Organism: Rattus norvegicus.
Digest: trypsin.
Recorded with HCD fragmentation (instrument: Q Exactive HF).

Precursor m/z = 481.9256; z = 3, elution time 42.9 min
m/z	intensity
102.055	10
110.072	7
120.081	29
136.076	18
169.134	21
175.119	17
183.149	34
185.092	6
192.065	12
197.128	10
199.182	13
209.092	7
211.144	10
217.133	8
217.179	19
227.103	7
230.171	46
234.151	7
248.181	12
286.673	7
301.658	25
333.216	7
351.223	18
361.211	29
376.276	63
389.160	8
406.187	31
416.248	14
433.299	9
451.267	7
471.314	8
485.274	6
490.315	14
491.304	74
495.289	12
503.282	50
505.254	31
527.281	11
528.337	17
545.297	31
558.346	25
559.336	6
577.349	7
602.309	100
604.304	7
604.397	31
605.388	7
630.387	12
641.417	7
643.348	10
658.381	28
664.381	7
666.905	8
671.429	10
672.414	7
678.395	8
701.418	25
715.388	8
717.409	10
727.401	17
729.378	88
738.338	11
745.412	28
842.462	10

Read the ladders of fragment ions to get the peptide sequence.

The precursor's neutral mass is 1442.755 Da, given m/z 481.9256 and charge 3+.

y-ion ladder, read starting at the C-terminus, from H2O plus a proton (19.018):
y1 175.119: +156.101 = R
y3 406.187: +231.068 = possibly A + C(+57.02)
y4 505.254: +99.067 = V
y5 602.309: +97.055 = P
y6 715.388: +113.079 = L/I
Delta (MH+ - last y): 728.37 = an unread stretch

The b ions, taken from the N-terminus, build up from a proton (1.007):
b1 416.248: +415.241 = W with the terminal +229.16
b2 503.282: +87.034 = S
b4 729.378: +226.096 = possibly E + P
b5 842.462: +113.084 = L/I

These steps get as far as (tmt)-WS<gap 226.096>LPV<gap 231.068>R, leaving the gaps open. Each L may be isoleucine.

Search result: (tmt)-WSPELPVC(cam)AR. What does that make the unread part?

PE accounts for the 226.096 gap (calc. 226.095).
C(cam)A accounts for the 231.068 gap (calc. 231.068).
Calculated mass 1442.754 Da; observed 1442.755 Da.

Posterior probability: 99%
Assignments: 102.055: imm. E, 175.119: y1, 230.171: whole tag, 301.658: y5²⁺, 389.160: y3-NH3, 406.187: y3, 416.248: b1, 485.274: b2-H2O, 503.282: b2, 505.254: y4, 602.309: y5, 715.388: y6, 729.378: b4, 842.462: b5